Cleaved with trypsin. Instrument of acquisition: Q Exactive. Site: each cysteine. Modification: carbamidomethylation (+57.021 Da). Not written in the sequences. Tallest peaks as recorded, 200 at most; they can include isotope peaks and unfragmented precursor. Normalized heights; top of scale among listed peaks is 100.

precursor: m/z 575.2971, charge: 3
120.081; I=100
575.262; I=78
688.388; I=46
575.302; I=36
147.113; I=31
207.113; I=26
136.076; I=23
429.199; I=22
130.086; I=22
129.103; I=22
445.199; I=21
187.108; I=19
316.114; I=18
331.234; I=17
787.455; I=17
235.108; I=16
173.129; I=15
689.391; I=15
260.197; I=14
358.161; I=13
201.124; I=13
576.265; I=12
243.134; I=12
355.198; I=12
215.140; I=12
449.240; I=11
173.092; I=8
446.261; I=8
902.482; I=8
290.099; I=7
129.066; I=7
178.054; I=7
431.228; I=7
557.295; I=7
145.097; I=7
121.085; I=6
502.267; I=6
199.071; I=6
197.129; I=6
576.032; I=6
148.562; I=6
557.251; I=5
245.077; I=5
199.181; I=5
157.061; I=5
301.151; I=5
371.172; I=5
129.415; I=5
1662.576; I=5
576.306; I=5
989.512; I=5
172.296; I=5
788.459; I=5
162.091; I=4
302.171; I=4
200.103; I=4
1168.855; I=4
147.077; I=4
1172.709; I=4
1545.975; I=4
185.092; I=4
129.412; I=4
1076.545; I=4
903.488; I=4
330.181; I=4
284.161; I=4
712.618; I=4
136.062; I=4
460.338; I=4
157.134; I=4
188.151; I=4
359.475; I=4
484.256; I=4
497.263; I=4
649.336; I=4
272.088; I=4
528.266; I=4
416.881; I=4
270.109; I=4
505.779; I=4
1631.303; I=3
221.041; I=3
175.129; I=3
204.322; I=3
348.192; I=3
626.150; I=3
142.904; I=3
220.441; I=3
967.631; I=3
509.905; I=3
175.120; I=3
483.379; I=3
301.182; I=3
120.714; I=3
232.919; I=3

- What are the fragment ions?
  F immonium	120.081
F immonium iso1	121.085
y1-H2O	129.103
y1-NH3	130.086
TA-CO internal	145.097
y1	147.113
TA internal	173.092
SI-CO internal	173.129
IT-H2O internal	197.129
AQ internal	200.103
SI internal	201.124
a2	207.113
IT internal	215.140
b2	235.108
LE internal	243.134
ED internal	245.077
y2	260.197
SSD-H2O internal	272.088
SIT-H2O internal	284.161
SSD internal	290.099
TAQ internal	301.151
SIT internal	302.171
EDA internal	316.114
b3-H2O	330.181
y3	331.234
b3	348.192
LED internal	358.161
LEDA internal	429.199
b4-H2O	431.228
y4	446.261
b4	449.240
y14(3+)	497.263
b5-H2O	502.267
y5-H2O	557.295
y6	688.388
y6 iso1	689.391
y7	787.455
y7 iso1	788.459
y8	902.482
y8 iso1	903.488
y9	989.512
y10	1076.545

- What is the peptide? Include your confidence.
  FSITAQSSDVLEDAIK [firm]